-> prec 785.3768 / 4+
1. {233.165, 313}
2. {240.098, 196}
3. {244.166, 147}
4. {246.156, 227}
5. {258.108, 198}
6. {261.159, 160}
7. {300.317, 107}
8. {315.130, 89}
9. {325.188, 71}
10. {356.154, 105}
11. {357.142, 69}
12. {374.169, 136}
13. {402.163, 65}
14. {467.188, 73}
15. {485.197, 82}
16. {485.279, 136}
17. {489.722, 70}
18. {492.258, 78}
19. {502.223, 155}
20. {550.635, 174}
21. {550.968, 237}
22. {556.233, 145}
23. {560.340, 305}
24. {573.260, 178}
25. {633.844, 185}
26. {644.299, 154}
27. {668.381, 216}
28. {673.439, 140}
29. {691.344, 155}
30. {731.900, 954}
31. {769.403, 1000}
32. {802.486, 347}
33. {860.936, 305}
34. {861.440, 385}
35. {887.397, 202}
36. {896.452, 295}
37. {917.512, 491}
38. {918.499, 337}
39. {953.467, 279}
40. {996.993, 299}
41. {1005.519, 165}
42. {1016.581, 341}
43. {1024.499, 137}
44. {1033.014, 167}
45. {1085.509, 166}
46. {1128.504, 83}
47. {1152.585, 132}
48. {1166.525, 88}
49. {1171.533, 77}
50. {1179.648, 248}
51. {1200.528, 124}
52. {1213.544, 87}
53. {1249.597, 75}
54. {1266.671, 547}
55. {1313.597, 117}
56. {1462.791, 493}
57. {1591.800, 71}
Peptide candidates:
1) STGQQAAADGSTASNAEEPVSYVDGESLKLR (secure)
PTMs: none
Elemental formula: C129H208N38O53
Intensity explained: 55%
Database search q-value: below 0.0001
Organism: Mus musculus
Order not shown by the fragments: S1-Q4, A8-G10, S11-A13, P19-V20, G25-R31
Interpreted peaks:
mz,ion
258.108,int. AAD
315.130,int. NAE
356.154,b4-H2O
357.142,b4-NH3
374.169,b4
402.163,int. SNAE
485.197,b5-NH3
502.223,b5
556.233,b6-NH3
573.260,b6
633.844,y11^2+
644.299,b7
731.900,y13^2+
802.486,y7
860.936,y15^2+
861.440,y15^2+ isotope
887.397,b10
896.452,y16^2+
917.512,y8
953.467,y17^2+
996.993,y18^2+
1016.581,y9
1128.504,b13-H2O
1179.648,y10
1266.671,y11
1462.791,y13

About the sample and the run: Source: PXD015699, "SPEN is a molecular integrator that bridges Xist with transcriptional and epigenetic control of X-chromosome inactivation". The sample was sourced from Mus musculus. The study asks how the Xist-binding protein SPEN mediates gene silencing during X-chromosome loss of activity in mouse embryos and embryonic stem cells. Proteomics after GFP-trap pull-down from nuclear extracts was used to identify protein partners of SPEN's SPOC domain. Conditions of this sample: material: nuclear extract; extract: GFP-trap immunoprecipitate. Enzyme used for proteolysis: trypsin. Acquisition details: instrument Q Exactive HF-X, fragmentation HCD.